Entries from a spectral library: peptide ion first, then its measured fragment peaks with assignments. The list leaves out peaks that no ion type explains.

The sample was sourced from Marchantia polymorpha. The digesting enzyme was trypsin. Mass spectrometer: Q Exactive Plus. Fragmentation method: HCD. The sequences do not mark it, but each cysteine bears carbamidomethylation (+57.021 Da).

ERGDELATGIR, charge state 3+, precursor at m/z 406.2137
BEGIN PEAKS
102.055 [9] "a1"
158.092 [5] "y1-NH3"
159.076 [5] "TG internal"
173.092 [5] "AT internal"
175.119 [37] "y1"
223.639 [5] "y4 2+"
250.152 [6] "y5-H2O 2+"
288.202 [13] "y2"
345.224 [42] "y3"
440.186 [10] "b4-H2O"
446.271 [72] "y4"
458.198 [35] "b4"
499.298 [30] "y5-H2O"
517.308 [51] "y5"
559.246 [19] "a5"
569.226 [7] "b5-H2O"
587.241 [100] "b5"
672.331 [8] "a6"
700.326 [32] "b6"
743.365 [5] "a7"
771.363 [8] "b7"
END PEAKS
Assignment confidence: almost certain